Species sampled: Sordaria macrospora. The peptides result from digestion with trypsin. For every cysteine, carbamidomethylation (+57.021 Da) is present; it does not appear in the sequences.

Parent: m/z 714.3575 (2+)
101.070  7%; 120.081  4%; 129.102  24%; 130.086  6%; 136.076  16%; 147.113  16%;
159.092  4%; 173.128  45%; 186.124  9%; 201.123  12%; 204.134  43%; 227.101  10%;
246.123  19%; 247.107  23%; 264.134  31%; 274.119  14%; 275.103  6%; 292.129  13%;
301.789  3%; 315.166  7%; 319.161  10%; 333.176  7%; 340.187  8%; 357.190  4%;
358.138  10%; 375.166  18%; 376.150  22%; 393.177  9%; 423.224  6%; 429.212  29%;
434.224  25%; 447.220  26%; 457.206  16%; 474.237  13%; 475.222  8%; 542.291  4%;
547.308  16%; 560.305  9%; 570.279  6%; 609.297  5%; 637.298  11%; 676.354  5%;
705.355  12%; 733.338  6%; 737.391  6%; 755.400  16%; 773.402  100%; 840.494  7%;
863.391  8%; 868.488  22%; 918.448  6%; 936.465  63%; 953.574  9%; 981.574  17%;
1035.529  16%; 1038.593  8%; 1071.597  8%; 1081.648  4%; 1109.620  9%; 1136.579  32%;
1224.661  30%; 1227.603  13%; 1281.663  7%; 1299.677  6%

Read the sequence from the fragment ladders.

The precursor ion (m/z 714.3575, charge 2+) has a neutral mass of 1426.700 Da.

Take water plus a proton (19.018) as the start and read the y series from the C-terminus:
y1 147.113: +128.095 = K
y2 204.134: +57.021 = G
y3 333.176: +129.042 = E
y4 434.224: +101.048 = T
y5 547.308: +113.084 = L/I
y6 676.354: +129.046 = E
y7 773.402: +97.048 = P
y8 936.465: +163.063 = Y
y9 1035.529: +99.064 = V
y10 1136.579: +101.050 = T
What is left from the last y ion to MH+: 291.13 = a mass that would fit Q + Y

Reading from the N-terminal end, the b series starts at a proton (1.007):
b2 292.129: +291.122 = a mass that would fit Q + Y
b3 393.177: +101.048 = T

These singly charged ions give only part of the sequence: <gap 291.122>TVYPELTEGK. L stands for leucine or isoleucine, which have the same mass.

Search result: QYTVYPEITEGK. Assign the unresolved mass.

291.122: QY, 291.122 by calculation
Whole peptide: calculated 1426.698 Da, measured 1426.700.

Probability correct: 99%
Ions assigned: 101.070 = a1 | 129.102 = y1-H2O | 130.086 = y1-NH3 | 136.076 = imm Y | 147.113 = y1 | 173.128 = internal TV-CO | 186.124 = y2-H2O | 201.123 = internal TV | 204.134 = y2 | 227.101 = internal PE | 264.134 = a2 | 274.119 = b2-H2O | 275.103 = b2-NH3 | 292.129 = b2 | 315.166 = y3-H2O | 333.176 = y3 | 340.187 = internal PEI | 375.166 = b3-H2O | 376.150 = b3-NH3 | 393.177 = b3 | 434.224 = y4 | 474.237 = b4-H2O | 475.222 = b4-NH3 | 547.308 = y5 | 570.279 = internal PEITE | 637.298 = b5-H2O | 676.354 = y6 | 705.355 = parent-H2O(2+) | 755.400 = y7-H2O | 773.402 = y7 | 863.391 = b7-H2O | 918.448 = y8-H2O | 936.465 = y8 | 1035.529 = y9 | 1136.579 = y10